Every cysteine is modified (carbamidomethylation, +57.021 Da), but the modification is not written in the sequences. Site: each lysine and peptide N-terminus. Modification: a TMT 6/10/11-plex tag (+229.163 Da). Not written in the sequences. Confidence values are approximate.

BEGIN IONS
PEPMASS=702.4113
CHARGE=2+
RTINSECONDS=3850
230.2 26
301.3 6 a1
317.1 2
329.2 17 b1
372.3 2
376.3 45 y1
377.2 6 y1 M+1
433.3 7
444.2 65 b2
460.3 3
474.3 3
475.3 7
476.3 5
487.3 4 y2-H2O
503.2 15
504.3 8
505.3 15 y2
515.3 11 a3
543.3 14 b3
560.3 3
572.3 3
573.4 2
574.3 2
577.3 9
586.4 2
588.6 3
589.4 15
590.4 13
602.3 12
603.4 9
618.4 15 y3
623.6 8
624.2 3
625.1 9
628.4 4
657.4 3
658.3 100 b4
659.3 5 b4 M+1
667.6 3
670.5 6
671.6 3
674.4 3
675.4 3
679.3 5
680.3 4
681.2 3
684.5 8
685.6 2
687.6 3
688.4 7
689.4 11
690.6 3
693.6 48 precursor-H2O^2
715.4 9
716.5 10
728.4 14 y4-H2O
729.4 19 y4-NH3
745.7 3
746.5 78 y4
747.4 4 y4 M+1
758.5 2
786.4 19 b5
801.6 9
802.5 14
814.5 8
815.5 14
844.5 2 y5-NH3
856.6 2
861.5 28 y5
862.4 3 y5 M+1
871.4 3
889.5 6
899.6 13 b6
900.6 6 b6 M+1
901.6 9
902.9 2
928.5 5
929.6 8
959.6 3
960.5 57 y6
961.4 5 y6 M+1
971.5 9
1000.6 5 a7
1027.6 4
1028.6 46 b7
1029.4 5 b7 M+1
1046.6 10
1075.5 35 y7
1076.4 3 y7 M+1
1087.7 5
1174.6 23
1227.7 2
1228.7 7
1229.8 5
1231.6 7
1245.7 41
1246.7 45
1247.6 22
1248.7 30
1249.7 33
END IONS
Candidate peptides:
  VDVDQLEK (prob. 0.99)
Modifications: only the fixed ones; Chemical formula: C56[13C]8H108N12[15N]2O20; Precursor mass error: +0.5 ppm; Intensity explained: 54%; Source protein: Centromere protein X (CENPX, A8MT69); Residues: 65-72; Organism: Homo sapiens; Observed mass: 1402.808 Da

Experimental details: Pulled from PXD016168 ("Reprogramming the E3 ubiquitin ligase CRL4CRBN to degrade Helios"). Species: Homo sapiens. Experimental condition: run type: fraction series; strain: Jurkat; material: cells; health: T-cell acute lymphoblastic leukemia cell line; time: 4 hours; tmt channels: vehicle (DMSO) x3, ALV1 1 µM, ALV2 1 µM; fraction: 3. Digestion of the proteins employed trypsin. Fragmentation was carried out by CID, with Orbitrap Fusion Lumos as the instrument. MS2 resolution: low (0.5 m/z tolerance).